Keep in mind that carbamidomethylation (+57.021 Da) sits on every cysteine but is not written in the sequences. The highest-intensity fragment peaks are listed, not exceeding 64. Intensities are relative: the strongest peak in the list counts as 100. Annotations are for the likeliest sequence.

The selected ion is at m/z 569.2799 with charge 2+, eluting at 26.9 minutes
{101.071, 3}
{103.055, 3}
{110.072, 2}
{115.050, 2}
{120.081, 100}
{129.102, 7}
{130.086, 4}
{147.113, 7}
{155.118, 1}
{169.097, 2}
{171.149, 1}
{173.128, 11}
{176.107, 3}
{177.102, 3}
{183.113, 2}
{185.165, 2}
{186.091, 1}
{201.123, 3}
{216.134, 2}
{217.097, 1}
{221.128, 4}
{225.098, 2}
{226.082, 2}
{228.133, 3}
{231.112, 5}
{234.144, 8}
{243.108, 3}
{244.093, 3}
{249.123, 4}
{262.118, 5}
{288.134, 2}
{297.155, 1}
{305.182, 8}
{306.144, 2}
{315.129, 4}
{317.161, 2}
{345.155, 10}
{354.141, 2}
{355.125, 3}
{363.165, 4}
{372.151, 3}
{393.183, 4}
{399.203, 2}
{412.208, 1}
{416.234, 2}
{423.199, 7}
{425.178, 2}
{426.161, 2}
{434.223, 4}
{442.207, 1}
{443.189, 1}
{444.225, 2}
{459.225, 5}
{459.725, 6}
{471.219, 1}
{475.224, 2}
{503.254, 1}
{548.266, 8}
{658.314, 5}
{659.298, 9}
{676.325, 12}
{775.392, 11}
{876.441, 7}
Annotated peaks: immonium F at 120.081 | y6 at 676.325 | internal-TV-CO at 173.128 | y7 at 775.392 | b4-H2O at 345.155 | y6-NH3 at 659.298 | y5 at 548.266 | y2 at 234.144 | y3 at 305.182 | y1-H2O at 129.102 | y1 at 147.113 | y8 at 876.441 | internal-FT-H2O at 231.112 | b3 at 262.118 | y6-H2O at 658.314 | internal-FT-CO at 221.128 | y1-NH3 at 130.086 | internal-FT at 249.123 | b4 at 363.165 | y4 at 434.223 | internal-NEA at 315.129 | immonium Q at 101.071 | internal-QNE at 372.151 | internal-TV at 201.123 | internal-VQ at 228.133 | internal-QN at 243.108 | internal-NE at 244.093 | internal-GFT at 306.144 | internal-TV-H2O at 183.113 | y2-H2O at 216.134 | internal-NE-H2O at 226.082 | internal-GFT-H2O at 288.134 | internal-QNE-H2O at 354.141 | b5-H2O at 444.225 | b2 at 115.050 | internal-QNEA at 443.189 | y9-H2O++ at 503.254 | internal-VQNE at 471.219
What it could be: {"GGFTVQNEASK": 0.99}
Modifications: none
Intensity explained: 81%
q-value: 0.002
Species: Mus musculus
Cleavage: one end was not made by the enzyme
Stretches of unproven order: none

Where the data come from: The material is from Mus musculus. The study used heparin affinity proteomics to identify heparin-binding proteins in pancreas and plasma of normal mice and mice with caerulein-induced acute pancreatitis. This dataset covers the heparin-bound fraction of plasma from normal mice and mice with acute pancreatitis. Experimental condition: strain: CD1; material: plasma; extract: heparin-bound fraction; health: normal pancreas. The peptides come from proteins digested with trypsin. Instrument = Q Exactive.